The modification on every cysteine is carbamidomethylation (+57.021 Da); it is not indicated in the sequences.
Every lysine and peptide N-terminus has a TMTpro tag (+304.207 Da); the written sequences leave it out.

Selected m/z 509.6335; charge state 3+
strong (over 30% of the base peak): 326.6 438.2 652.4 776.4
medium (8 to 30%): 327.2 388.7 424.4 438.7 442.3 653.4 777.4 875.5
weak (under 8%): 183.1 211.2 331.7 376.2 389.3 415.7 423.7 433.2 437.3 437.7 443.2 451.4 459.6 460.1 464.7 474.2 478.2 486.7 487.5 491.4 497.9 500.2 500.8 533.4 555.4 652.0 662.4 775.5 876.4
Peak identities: y(6)^2 326.6; b(3)^2 331.7; y(7)^2 376.2; b(4)^2 388.7; y(8)-18^2 or y(4)-18 424.4; b(5)^2 438.2; y(4) 442.3; y(4) 13C 443.2; y(5) 555.4; y(6) 652.4; y(6) 13C 653.4; b(3) 662.4; b(4) 776.4; b(4) 13C 777.4; b(5) 875.5; b(5) 13C 876.4
First choice: DLENVPLPVAR
How sure: firm
Molecular formula: C62[13C]7H116N16[15N]2O20
Matched intensity: 83%
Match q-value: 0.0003
Measured neutral mass: 1525.879 Da

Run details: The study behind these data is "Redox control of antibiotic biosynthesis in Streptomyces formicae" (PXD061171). Organism: Streptomyces formicae. Conditions of this sample: material: whole-cell biomass; medium: SFM agar; time: 5 days growth. The protein sample was treated with trypsin for digestion. Acquired on Orbitrap Eclipse with CID. Fragment masses are of low resolution, good to about 0.5 m/z.